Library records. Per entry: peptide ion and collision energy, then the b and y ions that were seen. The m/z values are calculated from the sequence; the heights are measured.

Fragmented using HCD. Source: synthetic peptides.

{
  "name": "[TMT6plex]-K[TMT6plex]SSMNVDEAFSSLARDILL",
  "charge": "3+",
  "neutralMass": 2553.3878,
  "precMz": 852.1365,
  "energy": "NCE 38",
  "m_z": [1449.758,1349.714,1334.731,1220.671,1205.689,1155.612,1134.652,1099.070,1006.576,987.583,900.551,892.533,827.929,813.519,784.413,710.879,700.435,675.360,629.398,610.839,587.428,553.326,503.791,446.770,381.250,337.734,294.218,245.186,132.102],
  "I": [0.120,0.020,0.140,0.040,0.160,0.030,0.240,0.080,0.060,0.290,0.140,0.030,0.070,0.050,0.110,0.440,0.070,0.670,0.020,1.000,0.040,0.260,0.690,0.130,0.120,0.040,0.020,0.070,0.010],
  "ann": ["y(13)","b(8)","y(12)","b(7)","y(11)","b(17)++","y(10)","b(16)++","b(5)","y(9)","y(8)","b(4)","b(11)++","y(7)","b(10)++","b(9)++","y(6)","b(8)++","y(5)","b(7)++","b(1)","b(6)++","b(5)++","b(4)++","b(3)++","b(2)++","b(1)++","y(2)","y(1)"]
}

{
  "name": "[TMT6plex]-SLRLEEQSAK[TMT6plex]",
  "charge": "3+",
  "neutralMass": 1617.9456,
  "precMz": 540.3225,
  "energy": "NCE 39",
  "m_z": [1172.647,1085.615,1033.573,957.557,920.489,828.514,791.446,662.403,651.883,622.346,586.827,543.311,534.345,479.282,447.313,430.286,414.761,376.276,350.239,317.202,293.697],
  "I": [0.038,0.038,0.077,0.038,0.077,0.038,0.173,0.308,0.058,0.096,0.173,0.212,0.904,0.385,0.577,0.154,0.365,1.000,0.038,0.135,0.289],
  "ann": ["b(8)","b(7)","y(7)","b(6)","y(6)","b(5)","y(5)","y(4)","y(9)++","b(9)++","b(8)++","b(7)++","y(3)","b(6)++","y(2)","b(2)","b(5)++","y(1)","b(4)++","b(1)","b(3)++"]
}

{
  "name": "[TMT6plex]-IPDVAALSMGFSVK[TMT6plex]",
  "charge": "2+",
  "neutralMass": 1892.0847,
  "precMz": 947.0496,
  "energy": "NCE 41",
  "m_z": [1550.845,1453.792,1418.755,1338.765,1331.723,1239.697,1184.655,1168.660,1127.633,1097.623,996.593,984.539,909.561,897.507,796.477,766.466,725.440,709.445,654.402,562.376,555.334,475.344,440.307,376.276,343.254],
  "I": [0.080,0.010,0.010,0.040,0.010,0.060,0.030,0.080,0.010,0.110,0.050,0.260,0.080,0.140,0.190,0.290,0.190,0.120,0.130,0.300,0.600,0.220,0.020,0.640,1.000],
  "ann": ["y(13)","y(12)","b(12)","y(11)","b(11)","y(10)","b(10)","y(9)","b(9)","y(8)","b(8)","y(7)","b(7)","y(6)","b(6)","y(5)","b(5)","y(4)","b(4)","y(3)","b(3)","y(2)","b(2)","y(1)","b(1)"]
}

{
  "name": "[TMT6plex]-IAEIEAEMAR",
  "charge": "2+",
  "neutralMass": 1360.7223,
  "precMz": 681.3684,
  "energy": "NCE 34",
  "m_z": [1116.581,1019.483,985.540,948.445,856.498,819.403,785.461,706.319,656.418,577.276,543.334,414.291,377.197,343.254,246.156,175.119],
  "I": [0.230,1.000,0.770,0.280,0.330,0.310,0.540,0.110,0.280,0.450,0.420,0.260,0.450,0.570,0.040,0.570],
  "ann": ["b(8)","y(9)","b(7)","y(8)","b(6)","y(7)","b(5)","y(6)","b(4)","y(5)","b(3)","b(2)","y(3)","b(1)","y(2)","y(1)"]
}

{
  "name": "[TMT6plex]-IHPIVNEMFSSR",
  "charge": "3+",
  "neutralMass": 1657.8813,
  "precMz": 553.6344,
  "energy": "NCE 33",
  "m_z": [1082.530,969.446,870.377,756.334,690.450,627.292,590.295,582.326,577.366,516.806,496.251,480.313,452.284,395.263,349.183,345.729,343.254,289.187,262.151,240.660,175.119],
  "I": [0.040,0.460,0.390,0.120,0.080,0.180,0.070,0.030,0.020,0.110,0.170,1.000,0.050,0.130,0.070,0.260,0.180,0.150,0.020,0.050,0.050],
  "ann": ["y(9)","y(8)","y(7)","y(6)","b(4)","y(5)","y(10)++","b(8)++","b(3)","b(7)++","y(4)","b(2)","b(6)++","b(5)++","y(3)","b(4)++","b(1)","b(3)++","y(2)","b(2)++","y(1)"]
}